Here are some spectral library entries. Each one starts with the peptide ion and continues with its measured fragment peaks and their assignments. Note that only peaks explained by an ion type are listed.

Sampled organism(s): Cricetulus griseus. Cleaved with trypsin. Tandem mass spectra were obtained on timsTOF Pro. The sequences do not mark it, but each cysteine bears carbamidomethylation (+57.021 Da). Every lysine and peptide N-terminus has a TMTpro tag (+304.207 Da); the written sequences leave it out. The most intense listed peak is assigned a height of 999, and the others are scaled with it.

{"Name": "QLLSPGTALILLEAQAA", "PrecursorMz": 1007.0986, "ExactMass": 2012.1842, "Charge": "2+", "mz": [155.083,243.135,256.131,427.252,489.225,546.353,553.337,584.305,659.438,698.376,728.459,746.475,983.582,1001.593,1072.632,1185.709,1298.801,1524.968,1725.042,1924.151], "intensity": [152,18,25,20,21,23,57,20,170,17,99,408,45,33,368,643,999,216,37,246], "assignment": ["internal PG","internal LE","internal PGT","internal LLEA","y5","b2","internal PGTALI","y6-18","b3","y7-17","b4-18","b4","b7-18","b7","b8","b9","b10","b12","b14","b16"]}
Certainty: high, 99%

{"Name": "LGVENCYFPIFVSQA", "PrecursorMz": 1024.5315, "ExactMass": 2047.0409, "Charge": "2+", "mz": [120.083,136.077,200.104,305.146,358.213,475.316,551.280,574.389,761.416,977.512,1112.577,1140.569,1270.599,1287.626,1384.705], "intensity": [374,999,170,82,193,73,114,66,205,98,104,496,51,638,238], "assignment": ["Imm-F","Imm-Y","y2-18","y3","internal FPI","b2","y5","b3","y7","b6","a7","b7","b8-17","b8","b9"]}
Certainty: high, 99%